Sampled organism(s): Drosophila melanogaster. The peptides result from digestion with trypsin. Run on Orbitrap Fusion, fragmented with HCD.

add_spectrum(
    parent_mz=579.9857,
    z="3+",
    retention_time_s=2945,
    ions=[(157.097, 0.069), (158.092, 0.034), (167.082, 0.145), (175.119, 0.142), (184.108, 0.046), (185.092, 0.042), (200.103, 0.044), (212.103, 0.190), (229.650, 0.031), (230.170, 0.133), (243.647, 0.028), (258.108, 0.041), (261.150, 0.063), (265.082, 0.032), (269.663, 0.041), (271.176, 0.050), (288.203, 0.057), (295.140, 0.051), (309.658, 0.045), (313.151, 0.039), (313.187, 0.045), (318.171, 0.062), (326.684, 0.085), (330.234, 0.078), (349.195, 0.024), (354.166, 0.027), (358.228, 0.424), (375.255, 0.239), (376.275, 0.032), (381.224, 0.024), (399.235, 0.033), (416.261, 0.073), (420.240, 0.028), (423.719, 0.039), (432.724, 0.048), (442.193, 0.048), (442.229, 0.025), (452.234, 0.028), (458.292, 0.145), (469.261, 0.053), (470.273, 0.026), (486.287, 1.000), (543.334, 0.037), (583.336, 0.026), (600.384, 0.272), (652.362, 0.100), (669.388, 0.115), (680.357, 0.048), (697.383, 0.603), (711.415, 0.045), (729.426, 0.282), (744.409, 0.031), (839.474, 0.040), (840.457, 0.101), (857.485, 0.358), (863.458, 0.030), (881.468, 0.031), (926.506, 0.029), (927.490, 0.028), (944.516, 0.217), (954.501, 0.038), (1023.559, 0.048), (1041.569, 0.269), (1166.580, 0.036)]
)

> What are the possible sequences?
* (tmt)-QQPNPSQELAQIR (prob. 99%)

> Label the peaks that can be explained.
int PS-28 at 157.097 | y1-17 at 158.092 | int PS-18 at 167.082 | y1 at 175.119 | int PN-28 at 184.108 | int PS at 185.092 | int AQ at 200.103 | int PN at 212.103 | tag ion at 230.170 | int QE at 258.108 | y2-17 at 271.176 | y2 at 288.203 | int PSQ-18 at 295.140 | int PSQ at 313.151 | int LAQ at 313.187 | a1 at 330.234 | b1 at 358.228 | y3-17 at 399.235 | y3 at 416.261 | y7-18^2+ at 420.240 | int PSQE at 442.193 | int QELA at 442.229 | a2 at 458.292 | b2-17 at 469.261 | y4-17 at 470.273 | b2 at 486.287 | b3 at 583.336 | y5 at 600.384 | a4 at 669.388 | b4-17 at 680.357 | b4 at 697.383 | y6-18 at 711.415 | y6 at 729.426 | y7-18 at 839.474 | y7-17 at 840.457 | y7 at 857.485 | b6-18 at 863.458 | b6 at 881.468 | y8-18 at 926.506 | y8-17 at 927.490 | y8 at 944.516 | y9-18 at 1023.559 | y9 at 1041.569

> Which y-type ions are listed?
y1, y2, y3, y5, y6, y7, y8 and y9.

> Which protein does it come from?
Phosphatidylserine decarboxylase proenzyme, mitochondrial (CG5991-RB, C6TPB6), residues 77 to 89 (other genes whose proteins hold it: 1).

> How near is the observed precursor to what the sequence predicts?
The mass error is -1.1 ppm, as the calculated m/z is 579.9864.

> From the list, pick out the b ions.
b1, b2, b3, b4 and b6.